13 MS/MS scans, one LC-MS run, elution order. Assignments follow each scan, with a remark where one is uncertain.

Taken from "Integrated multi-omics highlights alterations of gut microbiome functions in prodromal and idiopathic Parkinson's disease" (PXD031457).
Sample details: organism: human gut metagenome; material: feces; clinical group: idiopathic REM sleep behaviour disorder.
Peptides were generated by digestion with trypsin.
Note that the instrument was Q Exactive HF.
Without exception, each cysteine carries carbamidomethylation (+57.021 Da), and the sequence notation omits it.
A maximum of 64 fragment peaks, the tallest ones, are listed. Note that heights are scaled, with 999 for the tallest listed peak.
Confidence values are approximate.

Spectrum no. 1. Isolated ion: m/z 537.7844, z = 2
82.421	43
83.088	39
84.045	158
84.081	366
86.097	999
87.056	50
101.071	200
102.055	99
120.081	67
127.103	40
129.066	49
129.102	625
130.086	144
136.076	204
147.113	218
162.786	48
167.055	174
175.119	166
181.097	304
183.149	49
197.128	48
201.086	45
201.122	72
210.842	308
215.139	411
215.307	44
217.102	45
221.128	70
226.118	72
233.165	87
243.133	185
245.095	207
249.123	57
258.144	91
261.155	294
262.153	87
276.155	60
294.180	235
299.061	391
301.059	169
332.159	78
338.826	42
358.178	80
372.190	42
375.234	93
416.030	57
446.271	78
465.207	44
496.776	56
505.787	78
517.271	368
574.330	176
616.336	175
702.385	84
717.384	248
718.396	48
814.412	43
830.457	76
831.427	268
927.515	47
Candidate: LEEQQAISR isolated at M+1
Confidence: confident, 99%
PTMs: none
Formula: C44H76N14O17
Share of listed intensity explained: 33%
Measured neutral mass: 1073.554 Da (M+1 peak)
Residues whose order the peaks leave open: L1-E2
Assignments:
84.045,E-H2O immonium
86.097,L/I immonium
101.071,Q immonium
102.055,E immonium
175.119,y1
215.139,a2
243.133,b2
262.153,y2
375.234,y3
446.271,y4
574.330,y5
702.385,y6
831.427,y7

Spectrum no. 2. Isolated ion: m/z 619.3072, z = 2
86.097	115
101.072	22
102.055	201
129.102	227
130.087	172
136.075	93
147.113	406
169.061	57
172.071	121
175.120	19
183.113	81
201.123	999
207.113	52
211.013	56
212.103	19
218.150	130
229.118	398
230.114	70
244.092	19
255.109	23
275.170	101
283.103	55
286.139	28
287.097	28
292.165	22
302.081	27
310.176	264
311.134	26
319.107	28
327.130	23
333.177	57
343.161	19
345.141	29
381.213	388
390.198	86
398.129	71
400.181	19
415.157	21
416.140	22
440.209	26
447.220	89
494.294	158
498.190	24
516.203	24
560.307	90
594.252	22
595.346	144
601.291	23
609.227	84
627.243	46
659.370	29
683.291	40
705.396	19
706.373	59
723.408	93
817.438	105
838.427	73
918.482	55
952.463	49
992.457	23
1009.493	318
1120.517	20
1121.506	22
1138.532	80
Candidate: VEGNN(deam)QTIAYK
Confidence: confident, 99%
PTMs: deamidation on N5
Formula: C53H84N14O20
Share of listed intensity explained: 76%
Measured neutral mass: 1236.600 Da
Residues whose order the peaks leave open: none
Assignments:
86.097,L/I immonium
101.072,Q immonium
102.055,E immonium
129.102,y1-H2O
130.087,y1-NH3
136.075,Y immonium
147.113,y1
172.071,int(GN)
201.123,a2
212.103,int(QT-H2O)
229.118,b2
230.114,int(QT)
244.092,int(N(deam)Q)
286.139,b3
287.097,int(GNN(deam))
292.165,y2-H2O
310.176,y2
327.130,int(N(deam)QT-H2O)
345.141,int(N(deam)QT)
381.213,y3
400.181,b4
415.157,int(GNN(deam)Q)
416.140,int(EGNN(deam))
494.294,y4
595.346,y5
705.396,y6-H2O
706.373,y6-NH3
723.408,y6
838.427,y7
952.463,y8
992.457,y9-NH3
1009.493,y9
1120.517,y10-H2O
1121.506,y10-NH3
1138.532,y10

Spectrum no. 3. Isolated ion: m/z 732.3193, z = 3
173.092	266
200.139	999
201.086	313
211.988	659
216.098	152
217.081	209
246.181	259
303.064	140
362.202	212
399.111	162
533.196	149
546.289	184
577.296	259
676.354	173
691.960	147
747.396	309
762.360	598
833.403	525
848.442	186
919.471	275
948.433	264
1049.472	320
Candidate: AENTQENADTATDASENADVK isolated at M+1
Confidence: fairly confident, 90%
PTMs: none
Formula: C85H136N26O42
Share of listed intensity explained: 46%
Measured neutral mass: 2193.936 Da (M+1 peak)
Residues whose order the peaks leave open: A1-E2, N3-A11, S15-E16, N17-D19, V20-K21
Assignments:
173.092,a2
201.086,b2
216.098,int(NT)
217.081,int(DT)
246.181,y2
546.289,y5
762.360,y7
833.403,y8
948.433,y9
1049.472,y10

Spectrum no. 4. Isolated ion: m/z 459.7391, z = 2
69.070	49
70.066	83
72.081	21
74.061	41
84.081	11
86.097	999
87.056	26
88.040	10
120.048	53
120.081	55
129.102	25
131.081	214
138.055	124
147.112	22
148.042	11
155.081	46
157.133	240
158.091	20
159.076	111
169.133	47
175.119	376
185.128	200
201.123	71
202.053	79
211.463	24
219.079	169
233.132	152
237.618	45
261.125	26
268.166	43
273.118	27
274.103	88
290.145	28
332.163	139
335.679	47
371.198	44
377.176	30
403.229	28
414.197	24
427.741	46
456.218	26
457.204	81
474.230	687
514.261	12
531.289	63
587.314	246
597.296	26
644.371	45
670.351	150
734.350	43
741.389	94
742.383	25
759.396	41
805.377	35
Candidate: SADIQLDR isolated at M+1
Confidence: confident, 99%
PTMs: none
Formula: C37H64N12O15
Share of listed intensity explained: 40%
Measured neutral mass: 917.464 Da (M+1 peak)
Residues whose order the peaks leave open: S1-A2
Assignments:
86.097,L/I immonium
88.040,D immonium
131.081,a2
158.091,y1-NH3
159.076,b2
175.119,y1
273.118,y2-NH3
274.103,b3
290.145,y2
371.198,y6-H2O++
403.229,y3
514.261,y4-NH3
531.289,y4
644.371,y5
741.389,y6-H2O
759.396,y6

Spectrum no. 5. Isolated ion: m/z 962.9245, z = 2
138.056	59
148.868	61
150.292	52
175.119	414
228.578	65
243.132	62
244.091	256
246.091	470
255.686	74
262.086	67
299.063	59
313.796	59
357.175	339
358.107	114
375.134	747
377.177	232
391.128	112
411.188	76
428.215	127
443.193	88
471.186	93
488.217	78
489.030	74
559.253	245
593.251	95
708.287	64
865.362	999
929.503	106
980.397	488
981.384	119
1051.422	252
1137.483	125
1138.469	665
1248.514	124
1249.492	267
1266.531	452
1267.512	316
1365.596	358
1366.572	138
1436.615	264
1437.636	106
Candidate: MNELATQASNGTNSESDR
Confidence: fairly confident, 90%
PTMs: none
Formula: C73H121N25O34S
Share of listed intensity explained: 53%
Measured neutral mass: 1923.834 Da
Residues whose order the peaks leave open: M1-N2, T6-Q7, A8-N10, G11-N13, S14-E15, S16-D17
Assignments:
175.119,y1
243.132,int(EL)
244.091,int(NE)
246.091,b2
357.175,int(NEL)
358.107,b3-NH3
375.134,b3
377.177,y3
428.215,int(NELA)
471.186,b4-NH3
488.217,b4
559.253,b5
593.251,y5
865.362,y8
1137.483,y11
1248.514,y12-NH3
1366.572,y13
1437.636,y14

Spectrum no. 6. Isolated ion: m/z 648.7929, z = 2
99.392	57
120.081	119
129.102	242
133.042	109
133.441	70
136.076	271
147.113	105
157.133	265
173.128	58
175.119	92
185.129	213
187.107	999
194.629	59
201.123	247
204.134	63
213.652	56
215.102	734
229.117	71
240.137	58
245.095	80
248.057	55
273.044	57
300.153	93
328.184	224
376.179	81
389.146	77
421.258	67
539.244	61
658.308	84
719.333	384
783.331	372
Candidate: DVLADPM(ox)YNS(fo)K
Confidence: tentative, 55%
Runners-up: DVLADP(ox)MYNS(fo)K (doubtful, 30%)
Measured neutral mass: 1295.571 Da
Assignments, assuming the first:
129.102,y1-H2O
136.076,Y immonium
147.113,y1
157.133,int(LA-CO)
185.129,int(LA)
187.107,a2
215.102,b2
245.095,int(PM(ox))
300.153,int(LAD)
328.184,b3
376.179,y3
539.244,y4
719.333,y6-CH4SO
783.331,y6

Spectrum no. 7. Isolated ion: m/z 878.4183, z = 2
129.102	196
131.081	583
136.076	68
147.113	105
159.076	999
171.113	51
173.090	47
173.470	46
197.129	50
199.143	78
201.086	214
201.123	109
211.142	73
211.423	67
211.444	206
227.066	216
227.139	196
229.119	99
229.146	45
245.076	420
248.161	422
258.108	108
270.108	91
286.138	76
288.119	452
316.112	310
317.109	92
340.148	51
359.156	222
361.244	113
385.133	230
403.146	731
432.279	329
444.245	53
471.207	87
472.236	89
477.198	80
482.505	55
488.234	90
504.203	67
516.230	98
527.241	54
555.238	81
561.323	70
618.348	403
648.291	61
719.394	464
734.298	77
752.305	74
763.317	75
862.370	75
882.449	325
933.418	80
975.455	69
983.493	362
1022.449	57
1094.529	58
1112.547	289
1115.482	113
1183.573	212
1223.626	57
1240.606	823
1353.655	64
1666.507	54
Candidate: SAEDLGAETYTGEAITK
Confidence: confident, 99%
PTMs: none
Formula: C74H118N18O31
Share of listed intensity explained: 78%
Measured neutral mass: 1754.822 Da
Residues whose order the peaks leave open: S1-A2, E8-T9
Assignments:
129.102,y1-H2O
131.081,a2
136.076,Y immonium
147.113,y1
159.076,b2
171.113,int(LG)
173.090,int(AE-CO)
201.086,int(AE)
201.123,int(DL-CO)
227.066,int(ED-H2O)
229.119,int(DL)
245.076,int(ED)
248.161,y2
258.108,int(GAE)
270.108,b3-H2O
286.138,int(DLG)
288.119,b3
316.112,int(AED)
359.156,int(GAET)
361.244,y3
385.133,b4-H2O
403.146,b4
432.279,y4
488.234,a5
516.230,b5
555.238,b6-H2O
561.323,y5
618.348,y6
719.394,y7
882.449,y8
1094.529,y10-H2O
1112.547,y10
1183.573,y11
1240.606,y12

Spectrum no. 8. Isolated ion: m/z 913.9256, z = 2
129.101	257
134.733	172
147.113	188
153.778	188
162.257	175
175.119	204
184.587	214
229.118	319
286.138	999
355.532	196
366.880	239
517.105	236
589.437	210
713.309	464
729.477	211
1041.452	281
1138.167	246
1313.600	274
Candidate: IDGVEATVDNVSNDSYK isolated at M+1
Confidence: fairly confident, 85%
PTMs: none
Formula: C76H120N20O32
Share of listed intensity explained: 49%
Measured neutral mass: 1825.837 Da (M+1 peak)
Residues whose order the peaks leave open: I1-D2, V4-V8, D9-V11, S12-Y16
Assignments:
129.101,y1-H2O
147.113,y1
229.118,b2
286.138,b3
713.309,y6
1041.452,y9

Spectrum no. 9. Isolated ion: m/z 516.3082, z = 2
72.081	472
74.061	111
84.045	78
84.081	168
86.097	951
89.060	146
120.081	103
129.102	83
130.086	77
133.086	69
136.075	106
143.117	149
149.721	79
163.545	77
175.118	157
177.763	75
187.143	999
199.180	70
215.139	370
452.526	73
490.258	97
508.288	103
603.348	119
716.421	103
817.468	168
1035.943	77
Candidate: TLTLLS(fo)VTR
Confidence: tentative, 50%
Runners-up: TLTLLSVT(fo)R (tentative, 40%)
Measured neutral mass: 1030.602 Da
Assignments, assuming the first:
72.081,V immonium
74.061,a1
86.097,L/I immonium
175.118,y1
187.143,a2
215.139,b2
490.258,y4
603.348,y5
716.421,y6
817.468,y7

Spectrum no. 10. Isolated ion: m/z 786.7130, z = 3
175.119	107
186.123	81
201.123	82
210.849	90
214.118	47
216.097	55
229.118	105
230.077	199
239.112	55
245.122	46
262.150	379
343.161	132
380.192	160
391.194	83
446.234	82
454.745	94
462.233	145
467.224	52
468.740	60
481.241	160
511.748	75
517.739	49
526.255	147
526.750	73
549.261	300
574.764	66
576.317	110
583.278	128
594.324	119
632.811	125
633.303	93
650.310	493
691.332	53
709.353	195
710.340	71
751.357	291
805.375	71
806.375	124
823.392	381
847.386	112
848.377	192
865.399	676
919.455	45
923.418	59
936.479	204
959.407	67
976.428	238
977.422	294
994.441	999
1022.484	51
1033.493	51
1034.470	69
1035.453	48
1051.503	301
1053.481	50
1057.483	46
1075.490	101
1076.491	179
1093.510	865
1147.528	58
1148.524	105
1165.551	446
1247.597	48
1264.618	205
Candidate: LEHTIDNLDNVVENTTSAESR isolated at M+1
Confidence: confident, 99%
PTMs: none
Formula: C96H157N29O40
Share of listed intensity explained: 91%
Measured neutral mass: 2357.117 Da (M+1 peak)
Residues whose order the peaks leave open: L1-H3
Assignments:
175.119,y1
186.123,int(NV-CO)
201.123,int(ID-CO)
214.118,int(NV)
216.097,int(NT)
229.118,int(ID)
230.077,int(DN)
239.112,int(HT)
245.122,y2-NH3
262.150,y2
343.161,int(IDN)
380.192,b3
391.194,y3
462.233,y4
467.224,int(HTID)
468.740,b8++
481.241,b4
517.739,b9-NH3++
526.255,b9++
549.261,y5
574.764,b10-NH3++
576.317,b5-H2O
583.278,b10++
594.324,b5
632.811,b11++
650.310,y6
709.353,b6
751.357,y7
805.375,b7-H2O
806.375,b7-H2O M+1
823.392,b7
847.386,y8-H2O
848.377,y8-NH3
865.399,y8
919.455,b8-NH3
936.479,b8
976.428,y9-H2O
977.422,y9-NH3
994.441,y9
1033.493,b9-H2O
1034.470,b9-NH3
1051.503,b9
1075.490,y10-H2O
1076.491,y10-NH3
1093.510,y10
1147.528,b10-H2O
1148.524,b10-NH3
1165.551,b10
1247.597,b11-NH3
1264.618,b11

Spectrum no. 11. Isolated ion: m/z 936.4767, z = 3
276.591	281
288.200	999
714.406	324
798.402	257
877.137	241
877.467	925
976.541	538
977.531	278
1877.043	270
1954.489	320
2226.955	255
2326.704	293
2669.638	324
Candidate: TETAETIKNPASESGQSVVYTPIDIR isolated at M+1
Confidence: tentative, 60%
Measured neutral mass: 2806.408 Da (M+1 peak)
Assignments:
288.200,y2
714.406,y6
877.467,y7
976.541,y8

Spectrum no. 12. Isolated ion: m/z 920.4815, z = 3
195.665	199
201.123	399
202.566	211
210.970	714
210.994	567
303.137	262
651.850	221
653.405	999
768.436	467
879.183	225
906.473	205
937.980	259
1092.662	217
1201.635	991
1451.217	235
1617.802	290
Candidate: SLQSAGLEVGSITDVTPQAHN(deam)GVRPPK
Confidence: fairly confident, 90%
PTMs: deamidation on N21
Formula: C118H195N35O41
Share of listed intensity explained: 56%
Measured neutral mass: 2758.423 Da
Residues whose order the peaks leave open: S1-L2, Q3-V9, G10-I12, T13-V15, P17-H20, G22-K27
Assignments:
201.123,b2
651.850,y12++
653.405,y6
768.436,y7
937.980,y18++
1201.635,y11
1617.802,y15

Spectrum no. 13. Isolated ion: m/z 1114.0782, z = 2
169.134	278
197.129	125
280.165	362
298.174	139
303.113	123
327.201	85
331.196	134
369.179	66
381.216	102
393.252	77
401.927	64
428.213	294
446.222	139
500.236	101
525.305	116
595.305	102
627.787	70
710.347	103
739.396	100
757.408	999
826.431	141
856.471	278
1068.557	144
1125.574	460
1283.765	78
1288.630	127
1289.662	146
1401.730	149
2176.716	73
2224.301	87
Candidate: SDPVTLNVLYGPDVPTIS(fo)PSK
Confidence: tentative, 40%
Measured neutral mass: 2226.142 Da
Assignments:
169.134,int(PV-CO)
197.129,int(PV)
280.165,int(PVT-H2O)
298.174,int(PVT)
327.201,int(LNV)
331.196,y3
428.213,y4-H2O
446.222,y4
500.236,b5
525.305,int(PVTLN)
595.305,b6-H2O
710.347,b7-NH3
739.396,y7-H2O
757.408,y7
826.431,b8
856.471,y8
1068.557,y10
1125.574,y11
1288.630,y12
1401.730,y13